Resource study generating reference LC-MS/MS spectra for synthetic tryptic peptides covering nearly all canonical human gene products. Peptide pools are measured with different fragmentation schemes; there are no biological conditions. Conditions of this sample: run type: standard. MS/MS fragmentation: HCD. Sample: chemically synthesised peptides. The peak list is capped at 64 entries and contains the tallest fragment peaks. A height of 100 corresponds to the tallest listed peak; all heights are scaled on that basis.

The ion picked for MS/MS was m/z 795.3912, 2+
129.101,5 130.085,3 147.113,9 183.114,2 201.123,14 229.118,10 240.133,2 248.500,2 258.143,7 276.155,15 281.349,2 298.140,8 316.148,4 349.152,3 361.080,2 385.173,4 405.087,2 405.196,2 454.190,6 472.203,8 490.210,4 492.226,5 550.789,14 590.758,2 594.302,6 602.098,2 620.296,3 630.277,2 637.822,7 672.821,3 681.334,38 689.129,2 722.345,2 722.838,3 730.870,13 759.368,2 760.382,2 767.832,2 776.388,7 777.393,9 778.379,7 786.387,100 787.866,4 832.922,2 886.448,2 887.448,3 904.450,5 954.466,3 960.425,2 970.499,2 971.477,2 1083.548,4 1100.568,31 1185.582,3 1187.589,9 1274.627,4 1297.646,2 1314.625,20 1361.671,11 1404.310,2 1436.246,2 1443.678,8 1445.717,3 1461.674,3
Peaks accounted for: y1 (147.113), y2 (276.155), y3 (405.196), y4 (492.226), y5 (620.296), y6 (776.388), y7 (904.450), y9 (1100.568), y9++ (550.789), y10 (1187.589), y10++ (594.302), y11 (1274.627), y11++ (637.822), y12 (1361.671), y12++ (681.334), y13++ (730.870), b2 (229.118), b3 (316.148), b5 (490.210), b9 (970.499), b11 (1185.582), b12 (1314.625), b13 (1443.678), b13++ (722.345), y1-H2O (129.101), y1-NH3 (130.085), y2-H2O (258.143), y6-NH3 (759.368), y7-H2O (886.448), y9-NH3 (1083.548), y12-NH3++ (672.821), b3-H2O (298.140), b4-H2O (385.173), b5-H2O (472.203), a2 (201.123), precursor-H2O++ (786.387)
Top candidate: EVSSSPVQRQSEEK (99%)
Precursor error: -0.9 ppm | Residues whose order the peaks leave open: P6-V7